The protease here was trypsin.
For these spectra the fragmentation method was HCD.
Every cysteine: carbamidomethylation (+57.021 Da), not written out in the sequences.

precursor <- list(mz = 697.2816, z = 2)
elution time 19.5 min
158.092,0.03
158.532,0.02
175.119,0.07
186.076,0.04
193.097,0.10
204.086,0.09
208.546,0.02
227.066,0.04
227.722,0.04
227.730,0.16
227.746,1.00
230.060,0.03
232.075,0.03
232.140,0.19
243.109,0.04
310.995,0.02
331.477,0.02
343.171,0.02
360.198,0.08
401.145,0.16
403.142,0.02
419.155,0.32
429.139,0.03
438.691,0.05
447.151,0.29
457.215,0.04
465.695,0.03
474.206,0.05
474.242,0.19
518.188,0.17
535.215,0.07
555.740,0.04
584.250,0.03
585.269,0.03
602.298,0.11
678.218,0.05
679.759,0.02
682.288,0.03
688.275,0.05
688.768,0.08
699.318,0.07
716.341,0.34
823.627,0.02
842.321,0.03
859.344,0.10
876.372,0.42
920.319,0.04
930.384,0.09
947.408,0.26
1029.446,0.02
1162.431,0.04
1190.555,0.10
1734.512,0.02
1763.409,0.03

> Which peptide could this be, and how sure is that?
1. [Gln->pyro-Glu]-QDGYACNQNQGR [very high, 99%]

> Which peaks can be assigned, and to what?
158.092 [y1-17] | 175.119 [y1] | 227.066 [b2] | 232.075 [internal AC] | 232.140 [y2] | 243.109 [internal NQ] | 343.171 [y3-17] | 360.198 [y3] | 403.142 [internal CNQ] | 419.155 [a4] | 429.139 [b4-18] | 438.691 [y7^2+] | 447.151 [b4] | 457.215 [y4-17] | 465.695 [y8-17^2+] | 474.206 [y8^2+] | 474.242 [y4] | 518.188 [b5] | 555.740 [y9^2+] | 584.250 [y10^2+] | 585.269 [y5-17] | 602.298 [y5] | 678.218 [b6] | 688.275 [prec-18^2+] | 688.768 [prec-17^2+] | 699.318 [y6-17] | 716.341 [y6] | 859.344 [y7-17] | 876.372 [y7] | 920.319 [b8] | 930.384 [y8-17] | 947.408 [y8]